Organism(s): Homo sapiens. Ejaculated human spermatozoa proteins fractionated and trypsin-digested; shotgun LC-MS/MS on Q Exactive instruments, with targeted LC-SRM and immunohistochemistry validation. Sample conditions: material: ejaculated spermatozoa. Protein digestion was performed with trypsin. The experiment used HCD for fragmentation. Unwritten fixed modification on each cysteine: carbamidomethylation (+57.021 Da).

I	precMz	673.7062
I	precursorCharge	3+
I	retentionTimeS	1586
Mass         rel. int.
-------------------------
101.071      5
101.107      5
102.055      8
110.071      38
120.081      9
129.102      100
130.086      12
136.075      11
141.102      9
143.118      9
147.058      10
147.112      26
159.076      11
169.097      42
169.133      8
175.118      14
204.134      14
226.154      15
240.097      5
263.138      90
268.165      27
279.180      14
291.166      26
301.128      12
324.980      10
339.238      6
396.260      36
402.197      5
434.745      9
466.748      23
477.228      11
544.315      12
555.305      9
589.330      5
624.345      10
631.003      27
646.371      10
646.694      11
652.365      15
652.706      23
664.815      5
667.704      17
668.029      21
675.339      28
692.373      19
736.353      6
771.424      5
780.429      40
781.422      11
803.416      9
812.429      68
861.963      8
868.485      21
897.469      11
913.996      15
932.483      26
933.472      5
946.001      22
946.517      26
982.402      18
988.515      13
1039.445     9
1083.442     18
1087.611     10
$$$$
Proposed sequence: KPAVPLKTDHPVM(+15.99)GIQSGK (secure)
Chemical formula: C89H151N25O26S
Precursor error: -0.7 ppm
Share of listed intensity explained: 56%
Bonds covered: 9 of 18
From protein: Enkurin (ENKUR, Q8TC29)
Location: 85-103
Species: Homo sapiens
Order not shown by the fragments: P5-H10, P11-M13, G14-Q16
Explained peaks:
101.071  Imm-Q
101.107  a1
110.071  Imm-H
129.102  y1-H2O
130.086  y1-NH3
147.112  y1
204.134  y2
226.154  b2
268.165  internal PAV
279.180  b3-H2O
291.166  y3
339.238  internal PLK
396.260  b4
402.197  y4-NH3
434.745  y9-CH4SO++
466.748  y9++
544.315  b10++
589.330  y6
631.003  y18+++
667.704  p-H2O+++
668.029  p-NH3+++
692.373  internal PLKTDH
780.429  y15-CH4SO++
803.416  y15-H2O++
812.429  y15++
861.963  y16++
868.485  y9-CH4SO
932.483  y9
946.001  y18++